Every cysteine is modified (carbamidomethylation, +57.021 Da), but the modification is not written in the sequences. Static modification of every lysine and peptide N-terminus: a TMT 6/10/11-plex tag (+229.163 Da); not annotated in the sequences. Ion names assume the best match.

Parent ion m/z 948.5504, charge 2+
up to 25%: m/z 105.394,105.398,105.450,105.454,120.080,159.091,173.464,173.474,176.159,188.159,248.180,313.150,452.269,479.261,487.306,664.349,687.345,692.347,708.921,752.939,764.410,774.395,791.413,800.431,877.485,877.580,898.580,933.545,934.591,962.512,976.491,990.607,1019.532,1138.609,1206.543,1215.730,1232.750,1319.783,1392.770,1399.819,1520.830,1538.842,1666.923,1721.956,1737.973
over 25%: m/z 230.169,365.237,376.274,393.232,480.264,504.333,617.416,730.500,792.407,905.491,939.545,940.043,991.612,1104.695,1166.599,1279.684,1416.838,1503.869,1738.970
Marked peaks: 376.274 = y1; 504.333 = y2; 617.416 = y3; 730.500 = y4; 934.591 = y6; 991.612 = y7; 1104.695 = y8; 1232.750 = y9; 1319.783 = y10; 1416.838 = y11; 708.921 = y11++; 1503.869 = y12; 393.232 = b1; 480.264 = b2; 664.349 = b4; 792.407 = b5; 905.491 = b6; 962.512 = b7; 1019.532 = b8; 1166.599 = b9; 1279.684 = b10; 1392.770 = b11; 1520.830 = b12; 487.306 = y2-NH3; 1215.730 = y9-NH3; 1399.819 = y11-NH3; 774.395 = b5-H2O; 365.237 = a1; 452.269 = a2; 764.410 = a5; 1138.609 = a9; 939.545 = precursor-H2O++; 940.043 = precursor-NH3++; 313.150 = PSQ internal; 120.080 = Imm-F; 230.169 = intact tag
First choice: YSPSQIGGFILQK
Chance of being right: 99%
Other candidates: nothing close
PTMs: only the fixed ones; Chemical formula: C83[13C]8H144N18[15N]2O23; Monoisotopic mass: 1895.0922 Da; Precursor mass error: -3.2 ppm; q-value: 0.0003; Organism: Chaetomium thermophilum

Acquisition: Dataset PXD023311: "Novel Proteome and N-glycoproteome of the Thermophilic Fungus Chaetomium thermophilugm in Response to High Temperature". This sample is of Thermochaetoides thermophila origin. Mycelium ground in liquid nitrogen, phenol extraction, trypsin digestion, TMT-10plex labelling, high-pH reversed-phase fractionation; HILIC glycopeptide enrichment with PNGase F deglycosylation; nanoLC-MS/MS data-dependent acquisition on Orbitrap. Recorded for this sample: strain: CGMCC 3.17990; material: mycelium; medium: CCM medium; time: 3 days growth; temperature: 30, 50 and 55 °C mixed in one TMT set; fraction: 12. The protease used was trypsin. The fragmentation method was HCD, and the measurements were made on Q Exactive Plus.